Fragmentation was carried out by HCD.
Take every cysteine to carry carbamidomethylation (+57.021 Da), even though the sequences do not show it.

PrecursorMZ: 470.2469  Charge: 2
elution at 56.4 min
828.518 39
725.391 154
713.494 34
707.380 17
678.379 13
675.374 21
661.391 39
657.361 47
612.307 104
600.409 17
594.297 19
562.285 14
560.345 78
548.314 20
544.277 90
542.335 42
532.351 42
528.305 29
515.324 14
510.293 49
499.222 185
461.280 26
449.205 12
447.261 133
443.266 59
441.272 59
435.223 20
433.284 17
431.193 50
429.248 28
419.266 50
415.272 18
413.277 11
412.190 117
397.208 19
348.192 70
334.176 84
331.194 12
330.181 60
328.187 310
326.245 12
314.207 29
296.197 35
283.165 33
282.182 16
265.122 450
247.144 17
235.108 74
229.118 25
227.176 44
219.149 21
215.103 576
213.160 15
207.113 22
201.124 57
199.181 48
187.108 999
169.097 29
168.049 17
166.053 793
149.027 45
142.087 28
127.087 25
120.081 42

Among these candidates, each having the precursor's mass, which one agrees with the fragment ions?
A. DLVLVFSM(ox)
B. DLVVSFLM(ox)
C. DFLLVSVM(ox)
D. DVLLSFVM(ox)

Answer D: DVLLSFVM(ox).

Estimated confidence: confident
Fragment matches: 120.081 -> imm(F), 166.053 -> y1, 187.108 -> a2, 199.181 -> int(LL-CO), 201.124 -> y2-CH4SO, 207.113 -> int(SF-CO), 213.160 -> int(VL), 215.103 -> b2, 219.149 -> int(FV-CO), 227.176 -> int(LL), 235.108 -> int(SF), 247.144 -> int(FV), 265.122 -> y2, 296.197 -> int(LLS-H2O), 314.207 -> int(LLS), 326.245 -> int(VLL), 328.187 -> b3, 334.176 -> int(SFV), 348.192 -> y3-CH4SO, 412.190 -> y3, 413.277 -> a4, 435.223 -> y4-CH4SO, 441.272 -> b4, 447.261 -> int(LSFV), 499.222 -> y4, 510.293 -> b5-H2O, 528.305 -> b5, 594.297 -> y5-H2O, 612.307 -> y5, 657.361 -> b6-H2O, 661.391 -> y6-CH4SO, 675.374 -> b6, 707.380 -> y6-H2O, 725.391 -> y6